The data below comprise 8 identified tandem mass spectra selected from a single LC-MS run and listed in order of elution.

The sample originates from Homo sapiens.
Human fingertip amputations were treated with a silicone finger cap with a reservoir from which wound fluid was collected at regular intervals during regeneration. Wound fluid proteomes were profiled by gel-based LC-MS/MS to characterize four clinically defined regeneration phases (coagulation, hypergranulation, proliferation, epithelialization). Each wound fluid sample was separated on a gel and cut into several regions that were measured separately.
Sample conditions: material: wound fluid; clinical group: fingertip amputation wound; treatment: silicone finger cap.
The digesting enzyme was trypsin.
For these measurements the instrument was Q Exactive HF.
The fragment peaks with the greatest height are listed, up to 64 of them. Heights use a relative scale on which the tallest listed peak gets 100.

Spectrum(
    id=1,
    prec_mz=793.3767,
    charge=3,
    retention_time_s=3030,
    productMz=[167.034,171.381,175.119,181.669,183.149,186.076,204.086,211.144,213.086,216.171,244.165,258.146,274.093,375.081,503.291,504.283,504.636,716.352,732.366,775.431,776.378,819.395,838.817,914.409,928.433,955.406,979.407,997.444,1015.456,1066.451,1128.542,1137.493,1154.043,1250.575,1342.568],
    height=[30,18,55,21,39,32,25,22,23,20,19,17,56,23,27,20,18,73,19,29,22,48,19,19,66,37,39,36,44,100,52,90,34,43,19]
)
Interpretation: M(ox)VRPNQDGTLIASC(cam)SNDQTVR
Confidence in the match: 90%
Explained intensity: 42%; Backbone bonds with an ion: 9 of 20
Ion assignments:
175.119,y1
503.291,y4
732.366,y6
819.395,y7
914.409,b8
997.444,b9-18
1015.456,b9
1066.451,y9
1128.542,b10
1137.493,y10
1250.575,y11

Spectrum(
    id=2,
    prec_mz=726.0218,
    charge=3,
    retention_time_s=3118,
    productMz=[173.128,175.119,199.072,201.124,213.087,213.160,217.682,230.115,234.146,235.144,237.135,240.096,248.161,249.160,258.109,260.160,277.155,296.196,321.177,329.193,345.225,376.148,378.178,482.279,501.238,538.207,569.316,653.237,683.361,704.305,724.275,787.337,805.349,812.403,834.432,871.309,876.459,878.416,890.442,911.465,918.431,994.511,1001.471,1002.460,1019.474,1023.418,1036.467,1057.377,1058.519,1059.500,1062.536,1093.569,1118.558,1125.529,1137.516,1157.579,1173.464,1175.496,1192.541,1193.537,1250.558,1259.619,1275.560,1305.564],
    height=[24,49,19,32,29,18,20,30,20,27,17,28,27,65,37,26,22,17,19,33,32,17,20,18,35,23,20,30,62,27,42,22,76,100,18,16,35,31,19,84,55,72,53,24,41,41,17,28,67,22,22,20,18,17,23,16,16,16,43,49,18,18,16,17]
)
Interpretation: M(ox)RPSTDTITVM(ox)VENSHGLR
Confidence in the match: 99%
Explained intensity: 44%; Backbone bonds with an ion: 12 of 18
Ion assignments:
175.119,y1
345.225,y3
482.279,y4
501.238,b9-18^2+
569.316,y5
683.361,y6
704.305,b6
787.337,b7-18
805.349,b7
812.403,y7
890.442,a8
911.465,y8
918.431,b8
994.511,y9-64
1001.471,b18^2+
1002.460,b9-17
1019.474,b9
1058.519,y9
1118.558,b10
1157.579,y10

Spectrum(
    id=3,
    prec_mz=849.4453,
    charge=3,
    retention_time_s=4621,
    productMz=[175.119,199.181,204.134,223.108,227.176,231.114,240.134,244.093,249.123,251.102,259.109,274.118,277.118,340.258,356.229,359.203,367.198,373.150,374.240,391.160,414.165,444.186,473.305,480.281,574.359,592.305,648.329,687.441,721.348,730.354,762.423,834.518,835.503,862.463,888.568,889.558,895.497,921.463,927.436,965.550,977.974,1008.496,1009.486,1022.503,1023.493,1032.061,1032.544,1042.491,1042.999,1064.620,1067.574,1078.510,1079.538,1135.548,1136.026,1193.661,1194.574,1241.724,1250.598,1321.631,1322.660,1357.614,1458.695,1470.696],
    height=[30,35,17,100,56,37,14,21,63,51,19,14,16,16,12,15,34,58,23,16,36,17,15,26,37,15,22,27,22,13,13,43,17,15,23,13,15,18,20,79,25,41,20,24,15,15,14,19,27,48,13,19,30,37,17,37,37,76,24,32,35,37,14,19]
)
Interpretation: SYYASWYQQKPGQAPVLVIYGK
Confidence in the match: 90%
Explained intensity: 19%; Backbone bonds with an ion: 6 of 21
Ion assignments:
204.134,y2
223.108,a2
251.102,b2
367.198,y3
414.165,b3
480.281,y4
1241.724,y12

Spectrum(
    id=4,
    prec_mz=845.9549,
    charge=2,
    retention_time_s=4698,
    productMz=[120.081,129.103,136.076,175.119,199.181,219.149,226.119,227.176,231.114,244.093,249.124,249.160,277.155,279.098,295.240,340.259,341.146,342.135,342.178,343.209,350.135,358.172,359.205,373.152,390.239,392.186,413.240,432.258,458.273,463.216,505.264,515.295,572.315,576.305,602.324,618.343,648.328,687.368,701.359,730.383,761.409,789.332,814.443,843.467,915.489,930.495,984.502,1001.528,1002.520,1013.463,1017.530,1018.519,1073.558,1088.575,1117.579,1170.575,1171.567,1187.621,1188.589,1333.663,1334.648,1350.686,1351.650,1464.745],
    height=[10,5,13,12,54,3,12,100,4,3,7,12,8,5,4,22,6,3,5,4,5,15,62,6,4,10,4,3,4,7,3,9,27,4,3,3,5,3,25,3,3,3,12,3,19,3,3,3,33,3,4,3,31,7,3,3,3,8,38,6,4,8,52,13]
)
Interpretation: LLLYDTLQGELQER
Confidence in the match: 90%
Explained intensity: 49%; Backbone bonds with an ion: 5 of 13
Ion assignments:
136.076,imm(Y)
175.119,y1
199.181,a2
227.176,b2
249.160,LY-28 internal
277.155,LY internal
279.098,YD internal
340.259,b3
390.239,LLY internal
505.264,LLYD internal
1073.558,y9
1170.575,y10-18
1171.567,y10-17
1188.589,y10
1351.650,y11
1464.745,y12

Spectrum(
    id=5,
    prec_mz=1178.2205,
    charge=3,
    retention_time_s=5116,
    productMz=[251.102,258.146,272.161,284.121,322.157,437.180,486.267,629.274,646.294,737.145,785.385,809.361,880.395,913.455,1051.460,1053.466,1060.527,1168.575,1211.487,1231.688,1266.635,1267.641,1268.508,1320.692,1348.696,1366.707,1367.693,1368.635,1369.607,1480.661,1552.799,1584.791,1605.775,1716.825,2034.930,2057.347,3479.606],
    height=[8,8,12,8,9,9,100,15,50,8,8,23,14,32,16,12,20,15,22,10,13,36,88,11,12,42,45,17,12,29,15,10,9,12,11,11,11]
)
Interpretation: TPNAVVGHYTQVVWYSSYLVGC(cam)GNAYC(cam)PNQK
Confidence in the match: 90%
Explained intensity: 64%; Backbone bonds with an ion: 12 of 30
Ion assignments:
251.102,YS internal
258.146,y2-17
437.180,WYS internal
486.267,y4
629.274,y5-17
646.294,y5
809.361,y6
880.395,y7
1051.460,y9
1168.575,b11
1211.487,y10
1267.641,b12
1268.508,y11
1348.696,b13-18
1366.707,b13
1480.661,y13
1552.799,b14

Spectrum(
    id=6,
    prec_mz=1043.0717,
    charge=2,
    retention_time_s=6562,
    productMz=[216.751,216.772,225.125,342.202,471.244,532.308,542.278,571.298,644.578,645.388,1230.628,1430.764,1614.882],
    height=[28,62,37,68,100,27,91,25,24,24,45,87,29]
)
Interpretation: (ac)-SLVEAISLWNEGVLAADKK
Confidence in the match: 90%
Explained intensity: 72%; Backbone bonds with an ion: 6 of 18
Ion assignments:
225.125,b2-18
342.202,b3
471.244,b4
532.308,y5
542.278,b5
645.388,y6
1430.764,y13
1614.882,y15

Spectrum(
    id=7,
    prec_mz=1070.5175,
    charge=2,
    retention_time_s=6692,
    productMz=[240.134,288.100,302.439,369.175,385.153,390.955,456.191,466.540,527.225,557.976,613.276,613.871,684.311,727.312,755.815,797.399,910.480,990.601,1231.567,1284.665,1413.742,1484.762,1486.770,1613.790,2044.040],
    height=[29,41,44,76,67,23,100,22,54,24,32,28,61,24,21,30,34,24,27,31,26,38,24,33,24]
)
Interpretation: (ac)-MNPAAEAEFNILLATDSYK
Confidence in the match: 99%
Explained intensity: 72%; Backbone bonds with an ion: 11 of 18
Ion assignments:
240.134,PAA internal
288.100,b2
369.175,PAAE internal
385.153,b3
456.191,b4
527.225,b5
613.276,y5
684.311,y6
727.312,b7
797.399,y7
910.480,y8
1284.665,y11
1413.742,y12
1484.762,y13
1613.790,y14

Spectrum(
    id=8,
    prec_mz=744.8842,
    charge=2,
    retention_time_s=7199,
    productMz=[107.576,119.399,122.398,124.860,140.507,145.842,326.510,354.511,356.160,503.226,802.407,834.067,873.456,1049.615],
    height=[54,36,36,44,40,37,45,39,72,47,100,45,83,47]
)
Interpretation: (pyro)-QFPFLASIQNQGR
Confidence in the match: 90%
Explained intensity: 42%; Backbone bonds with an ion: 4 of 12
Ion assignments:
356.160,b3
503.226,b4
802.407,y7
873.456,y8